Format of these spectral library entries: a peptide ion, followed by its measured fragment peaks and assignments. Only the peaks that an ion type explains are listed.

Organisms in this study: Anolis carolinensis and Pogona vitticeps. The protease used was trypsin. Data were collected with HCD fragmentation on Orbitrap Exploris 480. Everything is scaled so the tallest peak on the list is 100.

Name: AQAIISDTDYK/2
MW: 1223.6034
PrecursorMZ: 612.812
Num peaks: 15
129.103 69 y1-H2O
136.077 25 Y immonium
147.114 16 y1
183.078 35 b2-NH3
185.129 15 int(AI)
200.104 100 b2
271.142 77 b3
310.176 22 y2
526.254 26 y4
604.297 38 parent-NH3²⁺
728.310 42 y6
823.390 18 y7-H2O
841.397 72 y7
954.479 37 y8
1025.516 56 y9
Estimated confidence: secure

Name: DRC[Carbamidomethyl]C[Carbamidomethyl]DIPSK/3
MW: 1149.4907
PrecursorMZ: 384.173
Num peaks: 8
112.088 17 R-NH3 immonium
129.103 58 y1-H2O
130.087 30 y1-NH3
147.114 43 y1
157.098 18 y3-H2O²⁺
234.146 53 y2
331.199 100 y3
707.227 98 b5
Estimated confidence: secure

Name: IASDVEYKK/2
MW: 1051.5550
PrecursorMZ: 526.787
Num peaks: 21
129.103 19 y1-H2O
130.087 5 y1-NH3
147.114 4 y1
157.134 57 a2
185.130 48 b2
229.120 4 int(VE)
275.209 12 y2
292.166 15 int(YK)
302.135 4 int(SDV)
425.720 5 y7-H2O²⁺
431.179 11 int(SDVE)
434.726 13 y7²⁺
438.273 15 y3
470.244 14 y8²⁺
549.307 6 y4-H2O
567.315 14 y4
666.384 23 y5
781.415 18 y6
868.444 100 y7
921.466 9 y8-H2O
939.481 85 y8
Estimated confidence: secure